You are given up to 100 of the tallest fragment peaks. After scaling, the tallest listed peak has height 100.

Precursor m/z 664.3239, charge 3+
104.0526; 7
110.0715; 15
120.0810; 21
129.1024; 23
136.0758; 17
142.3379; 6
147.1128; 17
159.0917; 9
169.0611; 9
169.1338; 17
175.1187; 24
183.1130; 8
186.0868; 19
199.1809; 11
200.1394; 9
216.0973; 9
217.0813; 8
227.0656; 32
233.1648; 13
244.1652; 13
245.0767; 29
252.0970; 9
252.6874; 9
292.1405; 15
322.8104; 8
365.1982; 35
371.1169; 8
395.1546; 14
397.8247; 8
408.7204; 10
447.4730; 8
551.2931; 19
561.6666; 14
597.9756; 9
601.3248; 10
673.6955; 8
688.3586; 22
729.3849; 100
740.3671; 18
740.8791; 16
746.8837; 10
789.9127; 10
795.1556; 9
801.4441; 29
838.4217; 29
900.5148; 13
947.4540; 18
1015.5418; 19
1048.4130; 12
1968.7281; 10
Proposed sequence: EDAPVGPHLQSMPSEQIR
Confidence in the match: probable
Mods: none | Chemical formula: C84H135N25O29S | Calculated mass: 1989.9578 Da | Error: -4.0 ppm | Matched intensity: 44% | Backbone bonds with an ion: 7 of 17 | Protein: Eukaryotic translation initiation factor 3 subunit A (Eif3a, P23116) | Protein positions: 503-520 | Order taken from the database: E1-D2, G6-Q10, S11-M12, P13-I17
Marked peaks: {"175.1187": "y1", "729.3849": "y6", "365.1982": "y6^2+", "947.4540": "y8", "740.3671": "y13^2+", "789.9127": "y14^2+", "838.4217": "y15^2+", "245.0767": "b2", "227.0656": "b2-18", "395.1546": "b4-18", "217.0813": "a2", "216.0973": "internal QS", "292.1405": "internal GPH", "104.0526": "imm M", "110.0715": "imm H"}

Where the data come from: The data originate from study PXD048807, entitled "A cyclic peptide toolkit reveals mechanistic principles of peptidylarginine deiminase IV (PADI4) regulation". Sample source (organism): Mus musculus. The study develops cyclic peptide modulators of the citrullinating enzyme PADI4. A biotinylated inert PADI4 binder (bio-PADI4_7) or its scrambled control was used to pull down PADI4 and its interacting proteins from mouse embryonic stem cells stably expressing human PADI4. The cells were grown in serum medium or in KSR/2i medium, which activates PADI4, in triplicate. Sample conditions: strain: E14 mouse embryonic stem cells; material: cell lysate; genotype: stable expression of human PADI4; extract: cyclic peptide pull-down. Peptides were produced with trypsin as the protease. Instrument = Q Exactive; fragmentation = HCD.